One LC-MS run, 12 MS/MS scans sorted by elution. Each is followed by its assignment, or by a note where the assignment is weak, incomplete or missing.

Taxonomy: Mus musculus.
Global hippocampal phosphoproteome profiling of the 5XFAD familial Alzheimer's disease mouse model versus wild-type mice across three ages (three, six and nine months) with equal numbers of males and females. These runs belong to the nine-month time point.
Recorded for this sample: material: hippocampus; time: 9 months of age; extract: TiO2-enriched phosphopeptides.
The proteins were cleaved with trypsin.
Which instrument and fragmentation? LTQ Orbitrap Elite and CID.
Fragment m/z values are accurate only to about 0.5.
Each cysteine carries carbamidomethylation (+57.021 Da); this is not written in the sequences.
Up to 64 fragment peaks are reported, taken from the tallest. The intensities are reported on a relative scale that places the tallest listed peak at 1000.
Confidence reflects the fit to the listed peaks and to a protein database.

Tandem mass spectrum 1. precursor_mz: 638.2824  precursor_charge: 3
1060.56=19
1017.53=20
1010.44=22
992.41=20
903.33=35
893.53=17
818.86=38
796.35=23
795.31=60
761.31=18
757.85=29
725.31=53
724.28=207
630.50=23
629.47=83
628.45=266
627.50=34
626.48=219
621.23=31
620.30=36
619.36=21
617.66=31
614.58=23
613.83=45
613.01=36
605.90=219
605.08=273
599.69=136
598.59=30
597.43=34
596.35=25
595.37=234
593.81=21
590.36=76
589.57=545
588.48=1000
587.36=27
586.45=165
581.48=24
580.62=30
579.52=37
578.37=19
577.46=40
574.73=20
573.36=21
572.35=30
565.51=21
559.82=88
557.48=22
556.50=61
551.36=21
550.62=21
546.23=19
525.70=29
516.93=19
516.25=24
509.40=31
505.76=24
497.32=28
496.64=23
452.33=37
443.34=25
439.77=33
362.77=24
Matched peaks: y6 (724.28); y7 +A (795.31); y9 +NT (1010.44); y9++ (505.76); b5 (588.48); b8 +ESV (903.33); b8++ (452.33); b9 +N (1017.53); b9++ (509.40); b10++ +T (559.82); b11++ +A (595.37); y6-H3PO4 (626.48); b11-H2O++ (586.45); y6-H3PO4 13C (627.50); y6 13C (725.31); y7 13C (796.35)
Candidate sequences: {"SREQSESVNTAPES[Phospho]PSK": "75%", "SREQSESVNTAPESPS[Phospho]K": "15%"}
Source protein: BRCA1-associated protein (Brap, Q99MP8)

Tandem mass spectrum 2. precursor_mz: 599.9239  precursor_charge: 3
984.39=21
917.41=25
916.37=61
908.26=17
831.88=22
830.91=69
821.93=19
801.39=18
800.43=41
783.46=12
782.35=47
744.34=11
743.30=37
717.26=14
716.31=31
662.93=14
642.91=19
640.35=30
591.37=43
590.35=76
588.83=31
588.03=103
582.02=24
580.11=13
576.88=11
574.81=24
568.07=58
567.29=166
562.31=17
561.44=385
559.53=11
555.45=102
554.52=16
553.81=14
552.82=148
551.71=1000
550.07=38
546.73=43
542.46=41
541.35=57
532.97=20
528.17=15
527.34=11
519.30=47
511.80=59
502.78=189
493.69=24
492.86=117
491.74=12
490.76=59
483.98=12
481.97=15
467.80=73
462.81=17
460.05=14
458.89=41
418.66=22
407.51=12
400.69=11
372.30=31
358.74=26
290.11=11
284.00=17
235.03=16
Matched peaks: y7 (743.30); y7++ (372.30); y8 +G (800.43); y10 +PS (984.39); y10++ (492.86); y16++ (830.91); b7-H3PO4 (716.31); b7-H3PO4++ (358.74); b7-H3PO4 13C (717.26); y7 13C (744.34); y8 13C (801.39)
Candidate sequences: {"HPSHSTS[Phospho]PSGPGDEVAR": "75%", "HPSHS[Phospho]TSPSGPGDEVAR": "10%", "HPS[Phospho]HSTSPSGPGDEVAR": "5%"}
Source protein: Arfaptin-2 (Arfip2, Q8K221)

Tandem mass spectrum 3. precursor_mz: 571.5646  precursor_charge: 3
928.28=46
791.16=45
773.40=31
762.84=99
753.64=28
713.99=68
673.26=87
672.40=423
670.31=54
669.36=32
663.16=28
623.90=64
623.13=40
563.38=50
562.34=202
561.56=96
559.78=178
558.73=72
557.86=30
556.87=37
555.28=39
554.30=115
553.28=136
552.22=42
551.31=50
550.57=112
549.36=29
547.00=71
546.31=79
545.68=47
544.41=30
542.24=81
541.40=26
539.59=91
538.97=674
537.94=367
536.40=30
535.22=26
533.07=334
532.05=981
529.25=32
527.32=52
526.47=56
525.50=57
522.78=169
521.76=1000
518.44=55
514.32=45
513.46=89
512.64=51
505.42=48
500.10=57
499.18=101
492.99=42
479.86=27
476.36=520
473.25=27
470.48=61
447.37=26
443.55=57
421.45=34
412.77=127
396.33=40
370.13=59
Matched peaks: y6 (670.31); y8++ +PG (412.77); y12++ (672.40); y13++ +T[Phospho] (762.84); y14+++ +S (537.94); b3 +TST[Phospho] (370.13); b10++ (550.57); b7-H3PO4++ (396.33); b9-H3PO4++ (473.25); b9-H2O++ (513.46); b13-H3PO4++ (669.36); parent-H3PO4+++ (538.97)
Candidate sequences: {"TST[Phospho]PVRS[Phospho]PGGSTM[Oxidation]MK": "65%", "TST[Phospho]PVRS[Phospho]PGGSTMM[Oxidation]K": "15%", "T[Phospho]STPVRS[Phospho]PGGSTM[Oxidation]MK": "10%", "TS[Phospho]TPVRS[Phospho]PGGSTM[Oxidation]MK": "5%"}
Source protein: Paralemmin-1 (Palm, Q9Z0P4)

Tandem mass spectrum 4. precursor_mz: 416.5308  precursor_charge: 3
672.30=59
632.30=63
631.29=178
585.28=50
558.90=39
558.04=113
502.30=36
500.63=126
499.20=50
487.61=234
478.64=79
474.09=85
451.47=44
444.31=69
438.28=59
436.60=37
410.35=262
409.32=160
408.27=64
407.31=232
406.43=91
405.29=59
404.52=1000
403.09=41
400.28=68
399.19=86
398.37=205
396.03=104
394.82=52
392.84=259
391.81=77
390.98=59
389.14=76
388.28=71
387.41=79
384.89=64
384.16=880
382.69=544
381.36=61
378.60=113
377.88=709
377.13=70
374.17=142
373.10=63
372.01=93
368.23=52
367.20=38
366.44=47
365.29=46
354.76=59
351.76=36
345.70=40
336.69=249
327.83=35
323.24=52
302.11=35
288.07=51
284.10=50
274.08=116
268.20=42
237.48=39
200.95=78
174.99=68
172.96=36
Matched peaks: y4 (474.09); b3 +RSY (407.31); b8++ (487.61); y6-H3PO4++ (336.69); b6-H2O++ (378.60); y2 or b5-H3PO4++ (274.08); parent-H3PO4+++ (384.16); b3 13C (408.27)
Candidate sequences: {"RSYAS[Phospho]ETVVR": "98%"}
Source protein: Glial fibrillary acidic protein (Gfap, P03995)

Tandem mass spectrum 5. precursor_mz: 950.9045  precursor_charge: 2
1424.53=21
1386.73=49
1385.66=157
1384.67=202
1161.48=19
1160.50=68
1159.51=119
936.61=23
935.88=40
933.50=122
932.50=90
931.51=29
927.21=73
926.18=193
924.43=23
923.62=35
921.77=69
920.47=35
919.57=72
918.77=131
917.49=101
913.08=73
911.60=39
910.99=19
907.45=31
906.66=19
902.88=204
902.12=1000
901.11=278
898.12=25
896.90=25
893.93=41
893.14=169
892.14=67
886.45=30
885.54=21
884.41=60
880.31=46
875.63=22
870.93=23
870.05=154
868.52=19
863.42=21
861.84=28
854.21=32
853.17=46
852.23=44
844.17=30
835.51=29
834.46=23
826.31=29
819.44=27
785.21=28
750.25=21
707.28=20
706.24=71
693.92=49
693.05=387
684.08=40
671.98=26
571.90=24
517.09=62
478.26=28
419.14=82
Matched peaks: y4 (478.26); y11 (1159.51); y13 +PK (1384.67); y13++ (693.05); b4 (517.09); y9-H2O (931.51); y9-NH3 (932.50); b4-H3PO4 (419.14); parent-H3PO4++ (902.12); y11 13C (1160.50); y13 13C (1385.66)
Candidate sequences: {"S[Phospho]M[Oxidation]SDPKPLSPTADESSR": "55%", "SM[Oxidation]S[Phospho]DPKPLSPTADESSR": "35%"}
Source protein: Protein piccolo (Pclo, Q9QYX7)

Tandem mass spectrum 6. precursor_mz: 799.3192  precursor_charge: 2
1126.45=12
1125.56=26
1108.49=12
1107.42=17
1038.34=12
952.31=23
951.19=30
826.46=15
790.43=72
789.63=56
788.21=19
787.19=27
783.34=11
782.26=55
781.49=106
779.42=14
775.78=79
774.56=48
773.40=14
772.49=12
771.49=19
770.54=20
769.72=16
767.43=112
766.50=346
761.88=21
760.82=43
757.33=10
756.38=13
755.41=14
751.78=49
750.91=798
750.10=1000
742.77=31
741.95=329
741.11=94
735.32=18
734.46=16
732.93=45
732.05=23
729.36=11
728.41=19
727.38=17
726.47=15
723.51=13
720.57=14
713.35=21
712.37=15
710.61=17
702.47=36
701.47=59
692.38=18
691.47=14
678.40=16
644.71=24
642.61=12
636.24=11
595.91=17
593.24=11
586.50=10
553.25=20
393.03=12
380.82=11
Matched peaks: b7-H3PO4 (727.38); a10 (1125.56); parent-H3PO4++ (750.10); parent-H2O++ (790.43)
Candidate sequences: {"SRS[Phospho]PSTESQLMS[Phospho]K": "35%", "S[Phospho]RSPSTESQLMS[Phospho]K": "20%", "SRS[Phospho]PSTES[Phospho]QLMSK": "15%", "S[Phospho]RSPSTES[Phospho]QLMSK": "5%"}

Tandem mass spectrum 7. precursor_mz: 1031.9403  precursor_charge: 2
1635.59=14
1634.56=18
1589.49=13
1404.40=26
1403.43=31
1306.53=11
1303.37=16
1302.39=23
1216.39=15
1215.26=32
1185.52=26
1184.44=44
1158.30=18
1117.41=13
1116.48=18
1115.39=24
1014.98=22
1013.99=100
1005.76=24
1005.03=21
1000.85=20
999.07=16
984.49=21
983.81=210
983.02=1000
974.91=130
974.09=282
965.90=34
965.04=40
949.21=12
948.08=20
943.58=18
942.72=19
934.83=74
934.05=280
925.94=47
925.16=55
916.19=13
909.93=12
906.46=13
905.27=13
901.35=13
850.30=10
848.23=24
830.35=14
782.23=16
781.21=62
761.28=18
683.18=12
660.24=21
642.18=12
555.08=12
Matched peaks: y5 (555.08); y7 +PE (781.21); y8 +S[Phospho] (948.08); y11 +GPL (1215.26); y12 +S (1302.39); y13 +T (1403.43); y18++ (974.09); b6 (660.24); b8 +TS (848.23); b9 +G (905.27); b11 +PL (1115.39); y7-H3PO4 (683.18); y8-H3PO4 (850.30); y11-H3PO4 (1117.41); b10-H2O (984.49); b12-H3PO4 (1184.44); b16-H3PO4 (1634.56); parent-H3PO4++ (983.02); y7 13C (782.23); y8 13C (949.21); b11 13C (1116.48); b12-H3PO4 13C (1185.52); y11 13C (1216.39); y12 13C (1303.37); b16-H3PO4 13C (1635.59)
Candidate sequences: {"DKTESVTSGPLS[Phospho]PEGS[Phospho]PSK": "85%", "DKTESVTSGPLS[Phospho]PEGSPS[Phospho]K": "10%"}
Source protein: Beta-adducin (Add2, Q9QYB8)

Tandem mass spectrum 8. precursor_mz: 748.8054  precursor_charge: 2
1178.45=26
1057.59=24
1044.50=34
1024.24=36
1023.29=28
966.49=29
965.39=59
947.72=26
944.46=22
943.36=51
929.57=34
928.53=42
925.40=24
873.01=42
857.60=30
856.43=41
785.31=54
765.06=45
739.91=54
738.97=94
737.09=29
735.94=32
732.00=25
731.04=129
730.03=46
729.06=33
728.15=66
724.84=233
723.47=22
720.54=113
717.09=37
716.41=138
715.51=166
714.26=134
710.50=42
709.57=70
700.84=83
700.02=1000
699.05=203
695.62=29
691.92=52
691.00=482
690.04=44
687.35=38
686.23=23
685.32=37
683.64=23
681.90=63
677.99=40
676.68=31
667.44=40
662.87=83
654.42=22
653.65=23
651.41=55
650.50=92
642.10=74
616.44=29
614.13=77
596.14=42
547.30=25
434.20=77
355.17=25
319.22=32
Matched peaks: y3 +GSR (319.22); y4 +D (434.20); y5 +I (547.30); y6 +S[Phospho] (714.26); y7 +A (785.31); y8 +A (856.43); y9 +S (943.36); y10 +T (1044.50); y12++ +S[Phospho]L (662.87); b11 (1178.45); y6-H3PO4 (616.44); y7-H3PO4 (687.35); y9-H2O (925.40); b4-H3PO4 (355.17); b8-H3PO4 (685.32); b10-H3PO4 (965.39); parent-H3PO4++ (700.02); y9 13C (944.46); b10-H3PO4 13C (966.49)
Candidate sequences: {"TAS[Phospho]LTSAAS[Phospho]IDGSR": "65%", "T[Phospho]ASLTSAAS[Phospho]IDGSR": "25%", "TASLTS[Phospho]AAS[Phospho]IDGSR": "5%"}
Source protein: Protein NDRG2 (Ndrg2, Q9QYG0)

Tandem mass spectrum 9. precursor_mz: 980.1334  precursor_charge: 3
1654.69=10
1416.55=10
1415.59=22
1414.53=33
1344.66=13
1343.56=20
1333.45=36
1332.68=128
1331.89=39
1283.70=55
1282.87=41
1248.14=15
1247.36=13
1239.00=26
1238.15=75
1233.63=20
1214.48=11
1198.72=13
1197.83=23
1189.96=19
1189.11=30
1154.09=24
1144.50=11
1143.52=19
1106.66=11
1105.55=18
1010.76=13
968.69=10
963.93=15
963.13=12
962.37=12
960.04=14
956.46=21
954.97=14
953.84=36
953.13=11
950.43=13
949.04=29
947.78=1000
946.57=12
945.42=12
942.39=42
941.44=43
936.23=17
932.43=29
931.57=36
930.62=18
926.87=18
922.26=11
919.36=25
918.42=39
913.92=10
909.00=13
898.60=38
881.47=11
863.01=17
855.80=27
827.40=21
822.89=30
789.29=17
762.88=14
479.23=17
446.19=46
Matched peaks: y4 (446.19); b11 (918.42); b15 (1343.56); b16 +A (1414.53); b19++ +PAA (827.40); b25++ (1154.09); b27-H2O++ (1238.15); parent-H3PO4+++ (947.78); b11 13C (919.36); b15 13C (1344.66); b16 13C (1415.59)
Candidate sequences: {"APAPAAPAAAEPQAEAPAAAASS[Phospho]EQSVAVKE": "40%", "APAPAAPAAAEPQAEAPAAAAS[Phospho]SEQSVAVKE": "35%", "APAPAAPAAAEPQAEAPAAAASSEQS[Phospho]VAVKE": "15%"}
Source protein: Brain acid soluble protein 1 (Basp1, Q91XV3)

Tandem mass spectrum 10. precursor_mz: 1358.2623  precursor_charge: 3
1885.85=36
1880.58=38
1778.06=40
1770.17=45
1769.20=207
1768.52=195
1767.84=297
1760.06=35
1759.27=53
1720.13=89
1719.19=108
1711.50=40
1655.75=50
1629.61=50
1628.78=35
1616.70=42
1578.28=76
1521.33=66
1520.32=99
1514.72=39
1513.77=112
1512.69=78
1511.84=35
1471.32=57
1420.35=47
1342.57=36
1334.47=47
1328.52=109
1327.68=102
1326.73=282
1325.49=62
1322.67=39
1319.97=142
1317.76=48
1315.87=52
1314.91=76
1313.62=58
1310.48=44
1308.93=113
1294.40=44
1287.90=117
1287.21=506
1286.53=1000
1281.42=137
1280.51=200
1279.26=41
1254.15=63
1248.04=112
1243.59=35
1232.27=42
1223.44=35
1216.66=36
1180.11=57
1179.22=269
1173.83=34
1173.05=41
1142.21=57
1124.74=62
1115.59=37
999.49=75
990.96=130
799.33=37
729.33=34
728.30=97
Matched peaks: y6 (728.30); y7 +A (799.33); y9 +VT (999.49); y11 +ED (1243.59); y14 +PTA (1512.69); y18++ (990.96); y21++ +TSD (1142.21); y29++ (1520.32); y33++ (1719.19); y34++ +P (1767.84); y34+++ (1179.22); y37+++ +PPQ (1286.53); b14 (1420.35); y26-H3PO4++ (1342.57); y36-H2O+++ (1248.04); b25-H3PO4++ (1232.27); b35-H2O++ (1769.20); b26-H3PO4++ or y37-H2O+++ (1280.51); y6 13C (729.33)
Candidate sequences: {"ESPPQPPADDGAEEPGSETSDAKST[Phospho]PTAEDVTAPLVDER": "30%", "ESPPQPPADDGAEEPGSETSDAKS[Phospho]TPTAEDVTAPLVDER": "25%", "ESPPQPPADDGAEEPGSETS[Phospho]DAKSTPTAEDVTAPLVDER": "15%", "ESPPQPPADDGAEEPGS[Phospho]ETSDAKSTPTAEDVTAPLVDER": "10%"}

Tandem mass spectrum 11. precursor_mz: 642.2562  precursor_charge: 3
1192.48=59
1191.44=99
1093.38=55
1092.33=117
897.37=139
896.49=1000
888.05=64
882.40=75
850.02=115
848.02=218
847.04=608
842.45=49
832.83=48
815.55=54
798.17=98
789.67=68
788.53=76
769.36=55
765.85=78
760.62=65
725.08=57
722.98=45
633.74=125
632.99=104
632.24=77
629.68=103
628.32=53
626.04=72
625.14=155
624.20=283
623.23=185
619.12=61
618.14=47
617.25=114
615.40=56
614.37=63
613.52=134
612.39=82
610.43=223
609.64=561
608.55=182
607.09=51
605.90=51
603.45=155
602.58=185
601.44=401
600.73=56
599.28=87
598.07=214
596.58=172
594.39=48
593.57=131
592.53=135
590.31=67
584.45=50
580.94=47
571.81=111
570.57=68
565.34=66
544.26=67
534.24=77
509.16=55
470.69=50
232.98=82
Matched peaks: y2 +VD (232.98); y5 +PMY (624.20); b5 (601.44); b7 +PA (769.36); b14++ (847.04); b15++ +V (896.49); y4-H2O (509.16); b14-H3PO4++ (798.17); parent-H3PO4+++ (609.64); b5 13C (602.58)
Candidate sequences: {"ILDQMPAT[Phospho]PSS[Phospho]PMYVD": "60%", "ILDQMPAT[Phospho]PS[Phospho]SPMYVD": "20%", "ILDQMPATPS[Phospho]S[Phospho]PMYVD": "10%"}
Source protein: Dual specificity mitogen-activated protein kinase kinase 4 (Map2k4, P47809)

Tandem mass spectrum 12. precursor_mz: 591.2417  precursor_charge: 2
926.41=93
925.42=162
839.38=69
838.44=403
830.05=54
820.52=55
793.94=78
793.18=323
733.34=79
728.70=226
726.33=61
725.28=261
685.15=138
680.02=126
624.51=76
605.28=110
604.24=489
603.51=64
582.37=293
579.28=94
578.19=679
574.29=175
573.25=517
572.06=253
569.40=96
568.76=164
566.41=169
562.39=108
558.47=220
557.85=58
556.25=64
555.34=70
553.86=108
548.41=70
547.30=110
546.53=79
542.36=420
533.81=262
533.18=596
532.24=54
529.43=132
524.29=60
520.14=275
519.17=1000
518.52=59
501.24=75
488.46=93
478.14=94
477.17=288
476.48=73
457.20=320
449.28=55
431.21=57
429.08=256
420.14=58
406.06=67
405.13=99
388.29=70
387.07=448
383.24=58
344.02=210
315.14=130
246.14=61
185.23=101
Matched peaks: y3 +SS[Phospho]A (344.02); y4 +L (457.20); y5 +F (604.24); y6 +E (733.34); b4 (449.28); b5 +E (578.19); b6 +F (725.28); b7 +L (838.44); b8 +S (925.42); y3-H3PO4 (246.14); b4-H2O (431.21); b7-H2O (820.52); parent-H3PO4++ (542.36); parent-H2O++ (582.37); b5 13C (579.28); y5 13C (605.28); b6 13C (726.33); b7 13C (839.38); b8 13C (926.41)
Candidate sequences: {"ETAFEFLSS[Phospho]A": "90%", "ETAFEFLS[Phospho]SA": "10%"}
Source protein: Malate dehydrogenase, cytoplasmic (Mdh1, P14152)